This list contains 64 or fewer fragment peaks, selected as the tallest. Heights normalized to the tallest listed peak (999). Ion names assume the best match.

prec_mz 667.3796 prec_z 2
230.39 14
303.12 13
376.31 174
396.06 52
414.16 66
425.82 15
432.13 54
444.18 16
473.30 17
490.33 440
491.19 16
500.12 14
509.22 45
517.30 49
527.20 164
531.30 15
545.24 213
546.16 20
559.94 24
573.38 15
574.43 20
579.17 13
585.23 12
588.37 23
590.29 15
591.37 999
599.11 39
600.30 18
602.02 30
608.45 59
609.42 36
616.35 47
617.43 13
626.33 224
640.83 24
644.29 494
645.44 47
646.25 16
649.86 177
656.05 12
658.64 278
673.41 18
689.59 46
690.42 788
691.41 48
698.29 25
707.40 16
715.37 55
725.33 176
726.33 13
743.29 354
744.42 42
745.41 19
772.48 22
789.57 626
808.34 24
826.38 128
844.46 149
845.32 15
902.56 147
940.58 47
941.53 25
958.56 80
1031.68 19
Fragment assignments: 376.31 = y1, 414.16 = b5-H2O, 432.13 = b5, 490.33 = y2, 491.19 = y2 iso1, 517.30 = a6, 527.20 = b6-H2O, 545.24 = b6, 546.16 = b6 iso1, 559.94 = y8^2, 588.37 = y9^2, 591.37 = y3, 616.35 = a7, 626.33 = b7-H2O, 644.29 = b7, 645.44 = b7 iso1, 658.64 = prec-H2O^2, 690.42 = y4, 691.41 = y4 iso1, 715.37 = a8, 725.33 = b8-H2O, 726.33 = b8-H2O iso1, 743.29 = b8, 744.42 = b8 iso1, 772.48 = y5-NH3, 789.57 = y5, 826.38 = b9-H2O, 844.46 = b9, 845.32 = b9 iso1, 902.56 = y6, 940.58 = b10-H2O, 958.56 = b10
Possible peptides: {"TGGSEIVVTNK[+229.1629]": 0.99}
Modifications: a TMT 6/10/11-plex tag on K11 | Elemental formula: C54[13C]4H101N14[15N]O20 | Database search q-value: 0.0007 | Protein match: E3 ubiquitin-protein ligase NEDD4 (Nedd4, P46935) | Residues whose order the peaks leave open: T1-G2, S4-E5

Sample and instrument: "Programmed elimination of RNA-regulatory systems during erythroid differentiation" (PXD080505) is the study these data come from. Species listed for the study: Homo sapiens and Mus musculus. For digestion, trypsin was used. MS/MS fragmentation: CID. Expect fragment mass errors of up to 0.5 m/z.